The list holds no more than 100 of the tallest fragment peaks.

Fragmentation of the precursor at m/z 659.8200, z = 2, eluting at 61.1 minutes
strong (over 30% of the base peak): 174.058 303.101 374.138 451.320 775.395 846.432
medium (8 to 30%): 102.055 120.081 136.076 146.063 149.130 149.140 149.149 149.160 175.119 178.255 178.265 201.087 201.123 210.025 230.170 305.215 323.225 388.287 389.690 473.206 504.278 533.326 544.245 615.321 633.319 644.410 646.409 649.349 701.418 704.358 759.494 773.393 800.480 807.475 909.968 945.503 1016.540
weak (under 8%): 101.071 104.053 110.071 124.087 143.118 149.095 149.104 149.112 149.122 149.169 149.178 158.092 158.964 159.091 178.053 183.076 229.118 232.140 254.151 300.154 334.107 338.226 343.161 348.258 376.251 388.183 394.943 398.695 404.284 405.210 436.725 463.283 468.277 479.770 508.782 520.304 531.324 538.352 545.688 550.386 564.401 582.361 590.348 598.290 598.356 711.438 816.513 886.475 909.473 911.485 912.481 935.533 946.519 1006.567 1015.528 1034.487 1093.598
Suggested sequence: [+42.0106]-MEAVAAAEVTER, 0.99
PTMs: acetylation on the N-terminus; Chemical formula: C54H91N15O21S; Calculated monoisotopic mass: 1317.6235 Da; Explained intensity: 51%; Protein match: Coiled-coil domain-containing protein 97 (Ccdc97, Q9DBT3); Protein positions: 1-12
Explained peaks: 102.055 = E immonium | 104.053 = M immonium | 146.063 = a1+ | 158.092 = y1-NH3+ | 174.058 = b1+ | 175.119 = y1+ | 183.076 = EA-H2O internal | 201.087 = EA internal | 201.123 = VT internal | 229.118 = EV internal | 300.154 = EAV internal | 303.101 = b2+ | 343.161 = AAAE internal | 374.138 = b3+ | 388.183 = y3-NH3+ | 405.210 = y3+ | 473.206 = b4+ | 504.278 = y4+ | 544.245 = b5+ | 633.319 = y5+ | 704.358 = y6+ | 775.395 = y7+ | 846.432 = y8+ | 945.503 = y9+ | 1016.540 = y10+

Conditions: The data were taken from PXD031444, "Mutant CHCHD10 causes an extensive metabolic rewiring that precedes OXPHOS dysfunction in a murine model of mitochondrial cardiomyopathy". Origin (species): Mus musculus. Sample conditions: material: heart. Enzymatic digestion was performed using trypsin. Fragment spectra were generated by HCD and measured on Orbitrap Fusion Lumos.